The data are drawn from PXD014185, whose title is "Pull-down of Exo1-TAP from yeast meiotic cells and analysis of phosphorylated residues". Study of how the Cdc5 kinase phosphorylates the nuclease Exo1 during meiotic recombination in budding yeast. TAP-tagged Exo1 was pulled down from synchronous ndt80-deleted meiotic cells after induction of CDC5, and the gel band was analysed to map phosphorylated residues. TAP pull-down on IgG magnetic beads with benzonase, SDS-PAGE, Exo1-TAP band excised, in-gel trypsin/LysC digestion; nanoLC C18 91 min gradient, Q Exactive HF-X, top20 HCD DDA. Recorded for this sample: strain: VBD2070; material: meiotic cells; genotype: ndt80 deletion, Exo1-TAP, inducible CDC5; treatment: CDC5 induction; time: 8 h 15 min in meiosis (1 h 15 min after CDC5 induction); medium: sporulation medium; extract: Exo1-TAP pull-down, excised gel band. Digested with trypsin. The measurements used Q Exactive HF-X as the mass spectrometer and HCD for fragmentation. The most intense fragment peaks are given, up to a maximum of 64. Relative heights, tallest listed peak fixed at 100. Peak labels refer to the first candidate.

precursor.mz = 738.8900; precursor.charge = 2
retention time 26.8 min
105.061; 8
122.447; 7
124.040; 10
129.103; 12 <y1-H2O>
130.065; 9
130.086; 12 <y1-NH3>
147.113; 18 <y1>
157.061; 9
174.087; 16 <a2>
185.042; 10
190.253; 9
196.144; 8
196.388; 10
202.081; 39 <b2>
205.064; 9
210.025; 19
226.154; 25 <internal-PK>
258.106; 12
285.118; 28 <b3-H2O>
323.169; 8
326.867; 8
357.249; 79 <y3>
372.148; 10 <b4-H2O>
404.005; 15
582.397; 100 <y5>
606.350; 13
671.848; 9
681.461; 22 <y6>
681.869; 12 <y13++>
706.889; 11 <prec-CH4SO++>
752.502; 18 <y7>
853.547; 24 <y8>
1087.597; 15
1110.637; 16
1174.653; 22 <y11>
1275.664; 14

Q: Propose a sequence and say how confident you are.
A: NSTSSM(+15.99)TAVPKPLK (very high, 99%)

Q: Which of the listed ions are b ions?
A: b2.

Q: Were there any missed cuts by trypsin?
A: None were missed.